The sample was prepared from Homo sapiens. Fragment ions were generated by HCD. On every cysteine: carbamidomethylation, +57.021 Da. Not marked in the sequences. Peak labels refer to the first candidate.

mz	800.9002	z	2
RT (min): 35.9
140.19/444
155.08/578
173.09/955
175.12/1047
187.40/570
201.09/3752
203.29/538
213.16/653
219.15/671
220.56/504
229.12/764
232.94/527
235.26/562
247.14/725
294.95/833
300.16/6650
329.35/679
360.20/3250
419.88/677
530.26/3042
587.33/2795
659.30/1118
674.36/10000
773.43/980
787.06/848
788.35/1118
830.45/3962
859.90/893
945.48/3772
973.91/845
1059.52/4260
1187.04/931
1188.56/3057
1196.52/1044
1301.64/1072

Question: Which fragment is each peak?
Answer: 175.12 y1 +R; 360.20 y3 +GQ; 587.33 y6 +GGL; 674.36 y7 +S; 773.43 y8 +V; 830.45 y9 +G; 945.48 y10 +D; 1059.52 y11 +N; 530.26 y11 2+; 1188.56 y12 +E; 1301.64 y13 +L; 201.09 b2 +AE; 300.16 b3 +V; 173.09 a2; 213.16 int(VL); 229.12 int(EV)

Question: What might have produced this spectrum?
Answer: AEVLENDGVSGGLGQR (99%)

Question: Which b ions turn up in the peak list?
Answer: b2 and b3.

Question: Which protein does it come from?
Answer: Ubiquitin carboxyl-terminal hydrolase 10 (USP10, Q14694), residues 132 to 147.